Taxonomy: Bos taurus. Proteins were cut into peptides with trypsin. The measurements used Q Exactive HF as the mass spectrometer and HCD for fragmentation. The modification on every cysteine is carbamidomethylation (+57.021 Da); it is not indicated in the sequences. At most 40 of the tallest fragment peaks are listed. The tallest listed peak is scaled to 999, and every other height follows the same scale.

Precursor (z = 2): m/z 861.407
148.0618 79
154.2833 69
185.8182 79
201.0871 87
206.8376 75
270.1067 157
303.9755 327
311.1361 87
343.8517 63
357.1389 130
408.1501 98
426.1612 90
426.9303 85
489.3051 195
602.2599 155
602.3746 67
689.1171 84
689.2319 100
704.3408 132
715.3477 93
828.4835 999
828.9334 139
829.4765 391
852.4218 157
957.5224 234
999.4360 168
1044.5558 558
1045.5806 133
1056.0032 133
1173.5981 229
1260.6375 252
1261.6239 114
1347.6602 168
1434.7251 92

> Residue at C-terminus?
Lysine, i.e. K.

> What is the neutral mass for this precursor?
From (m/z − 1.00728) × 2 we get 1720.799 Da.

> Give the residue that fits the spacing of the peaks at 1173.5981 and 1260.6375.
A residue mass of 87.0320, that of serine (S), matches the observed gap of 87.0394.

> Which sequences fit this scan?
EASSSSESEPELTQLK (99%)

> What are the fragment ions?
- 828.4835: y7+
- 1044.5558: y9+
- 1260.6375: y11+
- 957.5224: y8+
- 1173.5981: y10+
- 489.3051: y4+
- 1347.6602: y12+
- 270.1067: b3-H2O+
- 357.1389: b4-H2O+
- 201.0871: b2+

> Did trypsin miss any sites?
It has none.

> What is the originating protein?
Ankyrin 2 (ANK2, A0AAA9T728), residues 2707 to 2722.

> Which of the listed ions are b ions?
b2.

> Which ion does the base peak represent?
Peak m/z 828.4835 -> y7+: the last 7 residues (PELTQLK), charge 1+.